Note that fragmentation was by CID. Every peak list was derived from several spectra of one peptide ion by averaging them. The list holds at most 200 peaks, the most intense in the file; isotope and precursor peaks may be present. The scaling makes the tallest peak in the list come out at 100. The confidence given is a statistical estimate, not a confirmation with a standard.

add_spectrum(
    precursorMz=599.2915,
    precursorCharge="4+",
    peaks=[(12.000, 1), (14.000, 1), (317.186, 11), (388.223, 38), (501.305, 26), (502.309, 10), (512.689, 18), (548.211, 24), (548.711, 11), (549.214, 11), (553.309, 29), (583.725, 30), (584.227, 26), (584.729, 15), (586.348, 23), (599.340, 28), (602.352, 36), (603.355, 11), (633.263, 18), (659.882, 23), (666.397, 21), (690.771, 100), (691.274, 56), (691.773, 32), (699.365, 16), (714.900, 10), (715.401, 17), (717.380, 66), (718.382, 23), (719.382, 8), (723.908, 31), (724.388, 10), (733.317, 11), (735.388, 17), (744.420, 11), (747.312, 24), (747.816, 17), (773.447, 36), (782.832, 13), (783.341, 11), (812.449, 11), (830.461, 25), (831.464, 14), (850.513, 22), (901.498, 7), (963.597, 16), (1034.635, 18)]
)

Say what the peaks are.
690.771  b12++
717.380  y7
691.274  b12++ isotope
388.223  y4
602.352  y6
691.773  b12++ 2nd isotope
583.725  b10++
584.227  b10++ isotope
501.305  y5
830.461  y8
747.312  b13++
548.211  b9++
718.382  y7 isotope
512.689  b8++
633.263  b11++
747.816  b13++ isotope
699.365  y7-H2O
584.729  b10++ 2nd isotope
831.464  y8 isotope
782.832  b14++
317.186  y3
548.711  b9++ isotope
783.341  b14++ isotope
603.355  y6 isotope
549.214  b9++ 2nd isotope
812.449  y8-H2O
502.309  y5 isotope
719.382  y7 2nd isotope
901.498  y9

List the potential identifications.
AC[Carbamidomethyl]WHTHC[Carbamidomethyl]AAAVDLALDTLAAAR, probability 99%

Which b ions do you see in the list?
b8, b9, b10, b11, b12, b13 and b14.

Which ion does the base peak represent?
The peak at m/z 690.771 is b12++: the first 12 residues (ACWHTHCAAAVD), charge 2+.

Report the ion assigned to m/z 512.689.
The peak at m/z 512.689 is assigned to b8++, which represents the first 8 residues (ACWHTHCA), charge 2+.